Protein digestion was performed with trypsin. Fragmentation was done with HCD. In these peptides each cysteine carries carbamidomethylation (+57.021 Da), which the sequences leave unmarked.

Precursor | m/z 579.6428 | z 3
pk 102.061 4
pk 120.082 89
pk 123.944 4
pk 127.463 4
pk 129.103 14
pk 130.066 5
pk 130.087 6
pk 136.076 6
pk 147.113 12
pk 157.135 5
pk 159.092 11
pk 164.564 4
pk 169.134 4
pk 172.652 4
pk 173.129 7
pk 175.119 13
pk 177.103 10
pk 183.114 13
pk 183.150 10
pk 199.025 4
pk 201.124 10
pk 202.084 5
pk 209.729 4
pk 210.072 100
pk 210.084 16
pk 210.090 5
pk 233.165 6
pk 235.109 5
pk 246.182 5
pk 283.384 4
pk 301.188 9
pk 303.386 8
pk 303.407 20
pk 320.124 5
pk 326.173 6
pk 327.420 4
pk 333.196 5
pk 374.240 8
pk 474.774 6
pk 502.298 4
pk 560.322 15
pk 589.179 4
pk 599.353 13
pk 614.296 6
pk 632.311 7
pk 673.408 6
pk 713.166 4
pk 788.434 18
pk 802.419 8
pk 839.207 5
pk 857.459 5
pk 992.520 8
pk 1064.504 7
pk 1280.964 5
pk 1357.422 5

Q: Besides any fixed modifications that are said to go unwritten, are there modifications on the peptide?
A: No, none to report.

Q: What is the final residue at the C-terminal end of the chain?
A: Lysine, symbol K.

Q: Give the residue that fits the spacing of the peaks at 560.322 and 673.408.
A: Here the gap is 113.086, a match for leucine or isoleucine (L/I) with its residue mass of 113.084.

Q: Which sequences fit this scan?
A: KEICTLGFDLWQVK
P(correct): 99%

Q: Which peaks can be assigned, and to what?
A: 120.082 [F immonium], 129.103 [y1-H2O], 130.087 [y1-NH3], 147.113 [y1], 159.092 [W immonium], 246.182 [y2], 320.124 [int(GFD)], 374.240 [y3], 560.322 [y4], 614.296 [b5-H2O], 632.311 [b5], 673.408 [y5], 788.434 [y6], 802.419 [b7], 992.520 [y8], 1064.504 [b9]

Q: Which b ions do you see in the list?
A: b5, b7 and b9.